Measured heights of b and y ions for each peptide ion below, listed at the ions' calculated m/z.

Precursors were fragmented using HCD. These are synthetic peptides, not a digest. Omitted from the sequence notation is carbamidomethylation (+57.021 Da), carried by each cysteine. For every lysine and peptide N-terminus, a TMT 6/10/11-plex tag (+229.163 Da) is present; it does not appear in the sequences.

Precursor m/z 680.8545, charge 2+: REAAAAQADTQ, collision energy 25
147.076 | 10 = y1
248.124 | 10 = y2
363.151 | 2 = y3
434.188 | 2 = y4
464.264 | 4 = b7²⁺
499.783 | 5 = b8²⁺
515.314 | 2 = b2
557.296 | 100 = b9²⁺
562.247 | 2 = y5
607.820 | 29 = b10²⁺
633.284 | 1 = y6
657.388 | 2 = b4
704.321 | 1 = y7
728.425 | 3 = b5
799.462 | 3 = b6
927.521 | 4 = b7
998.558 | 3 = b8
1113.585 | 7 = b9
1214.633 | 4 = b10

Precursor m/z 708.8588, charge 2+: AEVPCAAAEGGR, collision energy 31
175.119 | 6 = y1
289.162 | 21 = y3
301.207 | 13 = b1
418.204 | 2 = y4
430.250 | 42 = b2
489.242 | 3 = y5
529.318 | 54 = b3
560.279 | 3 = y6
631.316 | 4 = y7
786.402 | 5 = b5
791.346 | 3 = y8
857.439 | 10 = b6
888.399 | 100 = y9
928.476 | 14 = b7
987.468 | 32 = y10
999.513 | 10 = b8
1116.510 | 25 = y11
1128.556 | 25 = b9
1185.577 | 2 = b10
1242.599 | 7 = b11

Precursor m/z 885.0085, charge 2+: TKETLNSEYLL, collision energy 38
245.186 | 5 = y2
331.218 | 2 = b1
516.329 | 12 = b5²⁺
573.350 | 35 = b6²⁺
616.866 | 37 = b7²⁺
681.387 | 100 = b8²⁺
688.476 | 2 = b2
762.919 | 27 = b9²⁺
817.518 | 4 = b3
819.461 | 4 = b10²⁺
918.566 | 4 = b4
1031.650 | 3 = b5
1145.693 | 6 = b6
1232.725 | 2 = b7
1361.768 | 6 = b8

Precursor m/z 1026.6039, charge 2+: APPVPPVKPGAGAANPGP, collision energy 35
116.071 | 9 = y1
173.092 | 15 = y2
270.145 | 50 = y3
301.207 | 100 = b1
384.188 | 7 = y4
398.260 | 20 = b2
495.313 | 3 = b3
594.381 | 69 = b4
729.917 | 10 = y14²⁺
735.466 | 4 = b11²⁺
763.977 | 5 = b12²⁺
799.495 | 13 = b13²⁺
808.395 | 19 = y10
827.978 | 3 = y16²⁺
835.014 | 12 = b14²⁺
876.504 | 33 = y17²⁺
887.555 | 4 = b7
892.035 | 40 = b15²⁺
969.072 | 7 = b17²⁺
1165.653 | 5 = y11
1244.813 | 9 = b8
1361.774 | 5 = y13
1458.827 | 28 = y14
1752.001 | 5 = y17

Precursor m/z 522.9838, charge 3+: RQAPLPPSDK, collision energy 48
193.639 | 11 = b1²⁺
257.669 | 30 = b2²⁺
293.187 | 36 = b3²⁺
338.197 | 19 = y4²⁺
341.714 | 58 = b4²⁺
376.276 | 100 = y1
386.271 | 31 = b1
386.724 | 11 = y5²⁺
398.256 | 13 = b5²⁺
446.782 | 5 = b6²⁺
491.303 | 23 = y2
514.330 | 10 = b2
578.335 | 53 = y3
585.367 | 18 = b3
675.387 | 69 = y4
682.420 | 13 = b4
772.440 | 13 = y5
795.504 | 12 = b5

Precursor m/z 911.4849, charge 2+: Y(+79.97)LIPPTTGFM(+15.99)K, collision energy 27
376.276 | 6 = y1
473.200 | 6 = b1
523.311 | 1 = y2
562.305 | 6 = y8²⁺
586.284 | 15 = b2
699.368 | 100 = b3
727.401 | 3 = y4
796.421 | 3 = b4
828.449 | 2 = y5
893.474 | 3 = b5
994.521 | 2 = b6
1026.549 | 5 = y7
1123.602 | 64 = y8
1236.686 | 3 = y9
1349.770 | 2 = y10

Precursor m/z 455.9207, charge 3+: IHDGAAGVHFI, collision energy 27
132.102 | 13 = y1
240.660 | 48 = b2²⁺
279.170 | 45 = y2
298.174 | 68 = b3²⁺
322.182 | 4 = y6²⁺
326.684 | 98 = b4²⁺
343.254 | 21 = b1
362.203 | 64 = b5²⁺
397.722 | 19 = b6²⁺
416.229 | 24 = y3
426.232 | 100 = b7²⁺
475.766 | 58 = b8²⁺
480.313 | 26 = b2
512.254 | 8 = y10²⁺
515.298 | 5 = y4
544.296 | 71 = b9²⁺
572.319 | 21 = y5
595.340 | 6 = b3
643.356 | 32 = y6
652.362 | 5 = b4
714.393 | 12 = y7
723.399 | 6 = b5
771.415 | 19 = y8
794.436 | 2 = b6
851.457 | 13 = b7
886.442 | 6 = y9
950.526 | 34 = b8

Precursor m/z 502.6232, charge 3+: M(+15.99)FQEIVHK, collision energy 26
257.171 | 86 = y2²⁺
306.705 | 32 = y3²⁺
363.247 | 15 = y4²⁺
376.276 | 42 = y1
377.206 | 4 = b1
427.768 | 3 = y5²⁺
513.335 | 100 = y2
524.274 | 6 = b2
565.332 | 2 = y7²⁺
565.797 | 11 = b7²⁺
612.403 | 40 = y3
652.333 | 10 = b3
725.487 | 4 = y4
781.375 | 59 = b4
854.530 | 2 = y5
894.459 | 37 = b5
993.528 | 26 = b6

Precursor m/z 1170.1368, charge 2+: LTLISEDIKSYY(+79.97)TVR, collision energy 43
175.119 | 30 = y1
274.187 | 9 = y2
343.254 | 77 = b1
375.235 | 7 = y3
444.302 | 100 = b2
557.386 | 73 = b3
618.265 | 5 = y4
669.855 | 5 = y8²⁺
670.470 | 30 = b4
736.460 | 4 = b9²⁺
757.502 | 10 = b5
779.976 | 3 = b10²⁺
781.328 | 7 = y5
861.508 | 2 = b11²⁺
868.360 | 13 = y6
886.545 | 5 = b6
1001.572 | 25 = b7
1114.656 | 4 = b8
1225.618 | 3 = y7
1338.702 | 7 = y8

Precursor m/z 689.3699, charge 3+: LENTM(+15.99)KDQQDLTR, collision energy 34
175.119 | 64 = y1
276.167 | 27 = y2
343.254 | 18 = b1
389.251 | 100 = y3
472.297 | 18 = b2
586.340 | 9 = b3
653.857 | 27 = b7²⁺
687.387 | 18 = b4
690.361 | 82 = y9²⁺
760.395 | 27 = y6
839.430 | 18 = b10²⁺

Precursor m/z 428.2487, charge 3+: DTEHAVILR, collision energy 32
175.119 | 39 = y1
288.203 | 6 = y2
345.197 | 14 = b1
354.729 | 8 = y6²⁺
356.677 | 45 = b4²⁺
392.195 | 17 = b5²⁺
401.287 | 19 = y3
419.251 | 2 = y7²⁺
441.730 | 3 = b6²⁺
446.245 | 15 = b2
500.355 | 47 = y4
571.393 | 64 = y5
575.287 | 100 = b3
708.452 | 6 = y6
712.346 | 4 = b4

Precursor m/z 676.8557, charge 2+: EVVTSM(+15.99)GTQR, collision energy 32
175.119 | 57 = y1
303.178 | 10 = y2
359.213 | 100 = b1
458.281 | 72 = b2
461.247 | 22 = y4
557.350 | 74 = b3
658.397 | 54 = b4
695.314 | 10 = y6
745.429 | 48 = b5
796.362 | 32 = y7
892.465 | 17 = b6
895.430 | 39 = y8
949.486 | 13 = b7
994.499 | 47 = y9
1050.534 | 22 = b8
1178.592 | 22 = b9